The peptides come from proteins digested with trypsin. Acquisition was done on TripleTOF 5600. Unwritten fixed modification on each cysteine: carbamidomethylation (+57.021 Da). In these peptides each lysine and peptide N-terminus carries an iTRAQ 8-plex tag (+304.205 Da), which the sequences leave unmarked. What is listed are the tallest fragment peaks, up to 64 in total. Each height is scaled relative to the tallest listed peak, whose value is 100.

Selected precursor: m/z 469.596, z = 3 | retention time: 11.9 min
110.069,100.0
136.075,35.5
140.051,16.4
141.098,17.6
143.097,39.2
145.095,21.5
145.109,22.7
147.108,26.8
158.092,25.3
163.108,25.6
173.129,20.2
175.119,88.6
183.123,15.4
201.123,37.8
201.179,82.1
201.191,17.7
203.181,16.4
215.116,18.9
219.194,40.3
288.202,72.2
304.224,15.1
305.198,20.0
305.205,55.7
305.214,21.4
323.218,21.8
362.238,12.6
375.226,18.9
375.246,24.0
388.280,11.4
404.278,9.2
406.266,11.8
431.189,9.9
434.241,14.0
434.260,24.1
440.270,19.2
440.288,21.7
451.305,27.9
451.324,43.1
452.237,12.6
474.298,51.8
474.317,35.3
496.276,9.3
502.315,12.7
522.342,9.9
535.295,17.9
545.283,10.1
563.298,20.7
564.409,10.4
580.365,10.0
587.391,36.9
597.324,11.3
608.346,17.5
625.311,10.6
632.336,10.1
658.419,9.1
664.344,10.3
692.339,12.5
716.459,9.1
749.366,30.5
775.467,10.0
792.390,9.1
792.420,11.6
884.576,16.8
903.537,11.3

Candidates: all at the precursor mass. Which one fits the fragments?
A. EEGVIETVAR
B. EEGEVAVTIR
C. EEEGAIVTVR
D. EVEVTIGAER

C, that is, EEEGAIVTVR.

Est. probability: 99%
Labelled peaks: 158.092 (y1-NH3), 175.119 (y1), 305.214 (cleaved tag), 406.266 (a1), 434.260 (b1), 474.298 (y4), 535.295 (a2), 545.283 (b2-H2O), 563.298 (b2), 587.391 (y5), 658.419 (y6), 664.344 (a3), 692.339 (b3), 749.366 (b4)